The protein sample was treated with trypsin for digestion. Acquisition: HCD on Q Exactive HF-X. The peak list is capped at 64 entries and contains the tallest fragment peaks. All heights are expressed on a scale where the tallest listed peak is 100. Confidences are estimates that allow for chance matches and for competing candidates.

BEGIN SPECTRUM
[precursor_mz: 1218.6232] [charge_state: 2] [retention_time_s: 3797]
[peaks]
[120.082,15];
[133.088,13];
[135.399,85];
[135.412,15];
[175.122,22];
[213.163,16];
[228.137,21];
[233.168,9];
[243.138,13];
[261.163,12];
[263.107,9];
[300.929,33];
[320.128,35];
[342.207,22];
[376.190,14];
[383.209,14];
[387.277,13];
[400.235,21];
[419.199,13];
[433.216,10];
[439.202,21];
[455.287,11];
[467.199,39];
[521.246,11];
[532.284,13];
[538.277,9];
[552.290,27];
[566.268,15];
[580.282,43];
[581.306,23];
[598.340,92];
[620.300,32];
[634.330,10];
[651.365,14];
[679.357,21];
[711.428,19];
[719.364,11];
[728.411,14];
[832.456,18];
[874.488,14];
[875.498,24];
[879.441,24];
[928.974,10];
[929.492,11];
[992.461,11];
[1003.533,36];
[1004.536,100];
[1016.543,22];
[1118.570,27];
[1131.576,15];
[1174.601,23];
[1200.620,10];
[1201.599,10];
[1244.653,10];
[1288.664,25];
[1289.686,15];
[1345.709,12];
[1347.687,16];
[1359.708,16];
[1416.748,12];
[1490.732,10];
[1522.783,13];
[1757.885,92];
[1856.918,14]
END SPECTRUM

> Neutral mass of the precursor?
First m/z − 1.00728, then × 2: 2435.232 Da.

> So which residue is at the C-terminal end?
R = arginine.

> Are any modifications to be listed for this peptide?
None to report.

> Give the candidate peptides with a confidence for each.
#1 GFDFIVPDEATLDSQGELDIVR (confidence 0.99)

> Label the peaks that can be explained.
120.082: immonium F, 175.122: y1, 320.128: b3, 342.207: int(LDI), 376.190: int(DFI), 387.277: y3, 439.202: a4, 467.199: b4, 552.290: a5, 580.282: b5, 679.357: b6, 879.441: y16²⁺, 928.974: y17²⁺, 1016.543: y9, 1131.576: y10, 1244.653: y11, 1345.709: y12, 1416.748: y13, 1757.885: y16, 1856.918: y17